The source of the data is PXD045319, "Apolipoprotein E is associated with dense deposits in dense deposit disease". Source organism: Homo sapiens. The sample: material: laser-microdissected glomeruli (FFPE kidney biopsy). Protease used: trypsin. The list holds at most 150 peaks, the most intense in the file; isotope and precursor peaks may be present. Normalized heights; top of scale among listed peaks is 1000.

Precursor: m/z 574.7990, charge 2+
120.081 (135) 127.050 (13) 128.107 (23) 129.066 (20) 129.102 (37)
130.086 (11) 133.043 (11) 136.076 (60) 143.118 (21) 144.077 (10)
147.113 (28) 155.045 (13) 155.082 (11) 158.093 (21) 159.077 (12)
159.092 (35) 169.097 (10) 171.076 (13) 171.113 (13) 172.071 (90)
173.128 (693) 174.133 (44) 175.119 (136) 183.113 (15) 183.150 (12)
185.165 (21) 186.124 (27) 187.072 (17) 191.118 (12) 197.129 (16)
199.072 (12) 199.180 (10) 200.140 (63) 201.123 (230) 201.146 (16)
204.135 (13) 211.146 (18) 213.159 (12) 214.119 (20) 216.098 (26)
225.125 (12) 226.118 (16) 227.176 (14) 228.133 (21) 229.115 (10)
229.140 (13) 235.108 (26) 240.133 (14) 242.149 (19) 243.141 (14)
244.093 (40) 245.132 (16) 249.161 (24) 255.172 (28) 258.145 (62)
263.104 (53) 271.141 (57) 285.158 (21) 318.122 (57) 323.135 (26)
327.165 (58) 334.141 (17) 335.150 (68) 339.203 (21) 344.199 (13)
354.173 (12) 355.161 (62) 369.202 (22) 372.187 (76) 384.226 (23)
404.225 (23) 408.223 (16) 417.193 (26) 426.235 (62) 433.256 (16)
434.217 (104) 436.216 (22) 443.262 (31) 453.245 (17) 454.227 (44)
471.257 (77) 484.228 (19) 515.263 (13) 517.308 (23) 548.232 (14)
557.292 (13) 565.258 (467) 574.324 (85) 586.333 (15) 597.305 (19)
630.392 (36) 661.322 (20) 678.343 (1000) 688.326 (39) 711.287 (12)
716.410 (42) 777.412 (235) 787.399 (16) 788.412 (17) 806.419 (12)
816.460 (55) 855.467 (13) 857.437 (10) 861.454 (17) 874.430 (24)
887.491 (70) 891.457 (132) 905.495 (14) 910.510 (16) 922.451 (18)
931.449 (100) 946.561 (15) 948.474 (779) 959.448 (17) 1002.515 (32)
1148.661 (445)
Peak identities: {"175.119": "y1", "335.150": "y2", "434.217": "y3", "565.258": "y4", "678.343": "y5", "777.412": "y6", "891.457": "y7", "948.474": "y8", "201.123": "b2", "258.145": "b3", "372.187": "b4", "471.257": "b5", "158.093": "y1-NH3", "318.122": "y2-NH3", "417.193": "y3-NH3", "548.232": "y4-NH3", "661.322": "y5-NH3", "874.430": "y7-NH3", "931.449": "y8-NH3", "183.113": "b2-H2O", "240.133": "b3-H2O", "354.173": "b4-H2O", "355.161": "b4-NH3", "453.245": "b5-H2O", "454.227": "b5-NH3", "173.128": "a2", "443.262": "a5", "143.118": "int LG-CO", "144.077": "int GN-CO", "171.113": "int LG", "172.071": "int GN", "185.165": "int VI-CO", "186.124": "int NV-CO", "213.159": "int VI", "214.119": "int NV", "245.132": "int IM", "271.141": "int GNV", "285.158": "int LGN", "344.199": "int VIM", "384.226": "int LGNV", "133.043": "imm(C(cam))", "174.133": "a2 M+1"}
Proposed peptide: SLGNVIMVC(cam)R
Confidence in the match: 0.99
PTMs: carbamidomethylation on C9; Molecular formula: C47H85N15O14S2; Calculated mass: 1147.5842 Da; Precursor mass error: -0.6 ppm; From protein: Complement factor H (CFH, P08603); Species: Homo sapiens; Order not fixed by the main ion series: S1-L2